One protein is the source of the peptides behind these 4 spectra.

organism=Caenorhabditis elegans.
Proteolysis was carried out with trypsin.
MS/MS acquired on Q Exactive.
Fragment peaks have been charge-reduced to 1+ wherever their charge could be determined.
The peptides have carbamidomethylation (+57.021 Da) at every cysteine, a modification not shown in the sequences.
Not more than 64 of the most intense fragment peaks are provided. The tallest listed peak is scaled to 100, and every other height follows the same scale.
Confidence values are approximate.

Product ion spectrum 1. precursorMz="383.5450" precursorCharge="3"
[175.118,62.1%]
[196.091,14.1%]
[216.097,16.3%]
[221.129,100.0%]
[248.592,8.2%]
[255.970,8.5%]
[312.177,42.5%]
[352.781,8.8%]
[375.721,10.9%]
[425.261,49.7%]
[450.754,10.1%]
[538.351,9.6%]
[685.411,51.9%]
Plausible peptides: {"TFSQFILHR": "secure, 99%"}
Fragment assignments: 175.118 y1, 216.097 int SQ, 221.129 a2, 312.177 y2, 425.261 y3, 450.754 y7 2+, 538.351 y4, 685.411 y5

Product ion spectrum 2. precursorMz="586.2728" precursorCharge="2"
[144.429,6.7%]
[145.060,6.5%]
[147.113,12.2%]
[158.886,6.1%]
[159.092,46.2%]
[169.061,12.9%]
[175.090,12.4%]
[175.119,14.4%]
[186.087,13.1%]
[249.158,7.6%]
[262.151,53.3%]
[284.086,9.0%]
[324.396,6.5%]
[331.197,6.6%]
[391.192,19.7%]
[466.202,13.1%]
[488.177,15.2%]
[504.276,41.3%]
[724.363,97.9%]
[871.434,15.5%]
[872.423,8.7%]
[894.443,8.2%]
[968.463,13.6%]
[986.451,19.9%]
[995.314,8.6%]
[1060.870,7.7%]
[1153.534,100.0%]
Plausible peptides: {"QGDFGYLESR": "secure, 99%"}
Fragment assignments: 169.061 b2-NH3, 175.119 y1, 186.087 b2, 262.151 y2, 284.086 b3-NH3, 391.192 y3, 488.177 b5-NH3, 504.276 y4, 724.363 y6, 871.434 y7, 968.463 y8-H2O, 986.451 y8

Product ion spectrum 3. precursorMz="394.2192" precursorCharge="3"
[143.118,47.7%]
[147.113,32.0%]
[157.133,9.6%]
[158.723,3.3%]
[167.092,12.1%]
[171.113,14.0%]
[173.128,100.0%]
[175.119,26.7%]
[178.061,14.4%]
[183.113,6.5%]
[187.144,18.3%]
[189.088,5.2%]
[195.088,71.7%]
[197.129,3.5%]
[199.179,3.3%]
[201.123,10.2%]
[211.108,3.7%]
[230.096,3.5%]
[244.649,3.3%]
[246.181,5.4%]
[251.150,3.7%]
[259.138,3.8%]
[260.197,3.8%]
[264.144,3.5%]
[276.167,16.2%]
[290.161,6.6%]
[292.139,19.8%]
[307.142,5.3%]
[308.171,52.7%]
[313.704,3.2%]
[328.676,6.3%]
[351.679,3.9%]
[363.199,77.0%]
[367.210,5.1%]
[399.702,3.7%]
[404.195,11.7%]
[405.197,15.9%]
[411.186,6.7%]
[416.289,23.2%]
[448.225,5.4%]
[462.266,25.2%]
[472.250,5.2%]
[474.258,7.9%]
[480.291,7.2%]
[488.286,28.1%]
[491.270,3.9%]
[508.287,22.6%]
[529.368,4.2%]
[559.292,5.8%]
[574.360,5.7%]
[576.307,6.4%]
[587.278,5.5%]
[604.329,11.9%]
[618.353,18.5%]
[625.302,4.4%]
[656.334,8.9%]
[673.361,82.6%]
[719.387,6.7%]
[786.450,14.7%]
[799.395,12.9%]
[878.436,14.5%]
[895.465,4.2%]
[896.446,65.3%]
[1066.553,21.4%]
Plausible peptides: {"SLGHLPNVSTR": "secure, 99%"}
Fragment assignments: 173.128 a2, 175.119 y1, 183.113 b2-H2O, 201.123 b2, 259.138 y2-NH3, 276.167 y2, 308.171 int LGH, 328.676 y6-NH3 2+, 351.679 b7-NH3 2+, 363.199 y3, 462.266 y4, 480.291 a5, 508.287 b5, 576.307 y5, 656.334 y6-NH3, 673.361 y6, 719.387 b7, 786.450 y7

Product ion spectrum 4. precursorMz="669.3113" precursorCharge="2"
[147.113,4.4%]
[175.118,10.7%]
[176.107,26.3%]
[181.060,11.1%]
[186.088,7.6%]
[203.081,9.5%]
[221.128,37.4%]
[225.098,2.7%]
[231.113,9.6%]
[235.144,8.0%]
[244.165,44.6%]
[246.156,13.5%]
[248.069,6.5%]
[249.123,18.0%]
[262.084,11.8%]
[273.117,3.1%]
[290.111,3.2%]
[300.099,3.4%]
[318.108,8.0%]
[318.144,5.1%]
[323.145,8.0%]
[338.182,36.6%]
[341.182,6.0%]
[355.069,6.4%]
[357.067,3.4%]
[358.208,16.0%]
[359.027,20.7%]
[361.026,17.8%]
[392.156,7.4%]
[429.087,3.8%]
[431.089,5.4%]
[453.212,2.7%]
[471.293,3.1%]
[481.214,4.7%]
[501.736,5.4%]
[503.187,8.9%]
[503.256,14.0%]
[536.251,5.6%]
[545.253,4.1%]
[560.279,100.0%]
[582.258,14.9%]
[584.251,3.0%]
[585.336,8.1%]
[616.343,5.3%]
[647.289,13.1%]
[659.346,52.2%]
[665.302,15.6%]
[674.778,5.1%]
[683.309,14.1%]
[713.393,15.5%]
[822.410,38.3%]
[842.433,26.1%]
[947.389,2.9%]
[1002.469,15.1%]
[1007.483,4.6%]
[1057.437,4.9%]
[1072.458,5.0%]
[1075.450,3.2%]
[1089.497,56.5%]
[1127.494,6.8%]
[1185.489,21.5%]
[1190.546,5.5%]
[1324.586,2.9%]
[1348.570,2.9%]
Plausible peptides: {"FTSCEQNLNPK": "secure, 99%"}
Fragment assignments: 147.113 y1, 221.128 a2, 231.113 b2-H2O, 244.165 y2, 249.123 b2, 318.144 b3-H2O, 341.182 y3-NH3, 358.208 y3, 471.293 y4, 501.736 y8 2+, 536.251 y9-H2O 2+, 545.253 y9 2+, 585.336 y5, 713.393 y6, 842.433 y7, 1002.469 y8, 1089.497 y9, 1190.546 y10

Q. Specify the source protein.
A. EGF domain-specific O-linked N-acetylglucosamine transferase (CELE_H12D21.10, Q9XTX0).

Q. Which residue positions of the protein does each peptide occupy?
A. FTSCEQNLNPK (78-88), QGDFGYLESR (96-105), TFSQFILHR (324-332), SLGHLPNVSTR (368-378).

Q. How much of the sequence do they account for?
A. 41 of its 523 residues (8%).